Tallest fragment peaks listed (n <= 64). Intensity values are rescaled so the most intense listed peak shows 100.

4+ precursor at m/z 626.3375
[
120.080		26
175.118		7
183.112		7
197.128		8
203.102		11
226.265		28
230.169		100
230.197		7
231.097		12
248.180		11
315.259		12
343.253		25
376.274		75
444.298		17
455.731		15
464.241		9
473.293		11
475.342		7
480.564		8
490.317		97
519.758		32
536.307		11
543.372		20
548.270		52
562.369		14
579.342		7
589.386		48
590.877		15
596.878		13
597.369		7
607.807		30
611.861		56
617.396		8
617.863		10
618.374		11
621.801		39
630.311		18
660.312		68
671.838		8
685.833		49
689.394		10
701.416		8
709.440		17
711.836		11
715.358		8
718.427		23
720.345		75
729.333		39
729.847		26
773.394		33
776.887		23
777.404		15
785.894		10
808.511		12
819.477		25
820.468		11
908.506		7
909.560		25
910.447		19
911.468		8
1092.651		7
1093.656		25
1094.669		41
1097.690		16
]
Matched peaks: y1 376.274, y2 490.317, y3 589.386, y4 718.427, y5 819.477, b6 660.312, b7 773.394, b8 910.447, b8++ 455.731, b9++ 519.758, b10++ 548.270, b11++ 621.801, b12++ 685.833, b14++ 785.894, y2-NH3 473.293, b13-H2O++ 720.345, b14-H2O++ 776.887, int(TE-CO) 203.102, int(TE) 231.097, imm(F) 120.080, tag ion 230.169
Proposed sequence: (+229.16)-SGGGGDIHQGFQSLLTEVNK(+229.16), probability 0.99
Modifications: a TMT 6/10/11-plex tag on the N-terminus and a TMT 6/10/11-plex tag on K20
Monoisotopic mass: 2501.3280 Da
Error: -2.8 ppm
Share of listed intensity explained: 56%
Bond coverage: 13 of 19
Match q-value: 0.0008
Taxon: Homo sapiens
Measured neutral mass: 2501.321 Da

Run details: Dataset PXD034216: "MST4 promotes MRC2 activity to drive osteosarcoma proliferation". Derived from Homo sapiens. Sample conditions: strain: SaOS-2; material: osteosarcoma cells; tmt mix: MST4 overexpression and empty vector control, three replicates each. The digestion used trypsin. For these measurements the instrument was Orbitrap Fusion and fragmentation was done by HCD.